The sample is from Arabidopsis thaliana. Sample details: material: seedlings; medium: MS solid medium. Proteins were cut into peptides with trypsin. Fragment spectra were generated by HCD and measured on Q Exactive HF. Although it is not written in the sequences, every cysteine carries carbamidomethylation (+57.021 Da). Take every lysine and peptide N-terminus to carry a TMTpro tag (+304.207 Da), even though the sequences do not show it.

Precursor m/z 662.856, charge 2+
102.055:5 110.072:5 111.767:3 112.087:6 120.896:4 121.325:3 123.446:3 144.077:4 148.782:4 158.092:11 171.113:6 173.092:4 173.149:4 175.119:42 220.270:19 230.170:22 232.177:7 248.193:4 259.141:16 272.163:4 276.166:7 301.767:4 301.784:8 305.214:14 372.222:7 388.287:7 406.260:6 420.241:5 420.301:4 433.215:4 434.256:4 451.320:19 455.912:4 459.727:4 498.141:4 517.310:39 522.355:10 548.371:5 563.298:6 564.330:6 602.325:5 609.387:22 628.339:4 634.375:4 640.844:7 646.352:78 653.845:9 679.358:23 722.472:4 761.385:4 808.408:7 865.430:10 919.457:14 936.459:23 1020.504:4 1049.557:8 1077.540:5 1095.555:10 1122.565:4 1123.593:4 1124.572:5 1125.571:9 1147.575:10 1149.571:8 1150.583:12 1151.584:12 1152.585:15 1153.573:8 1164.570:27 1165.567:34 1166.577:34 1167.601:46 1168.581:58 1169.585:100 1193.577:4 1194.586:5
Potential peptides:
  TGTDEGALTR | 0.99
Mods: only the fixed ones | Formula: C48[13C]7H94N14[15N]2O21 | Monoisotopic mass: 1323.6955 Da | Precursor neutral mass: 1323.697 Da
Labelled peaks:
mz,ion
646.352,y(6)
175.119,y(1)
517.310,y(5)
679.358,b(4)
936.459,b(7)
259.141,y(2)-NH3
1152.585,b(9) 2nd isotope
305.214,cleaved tag
919.457,y(9)
1151.584,b(9) isotope
1150.583,b(9)
158.092,y(1)-NH3
865.430,b(6)
653.845,precursor-H2O++
1049.557,b(8)
372.222,y(3)-NH3
808.408,b(5)
276.166,y(2)
564.330,b(3)
112.087,R-NH3 immonium
406.260,b(1)
102.055,E immonium
761.385,y(7)
628.339,y(6)-H2O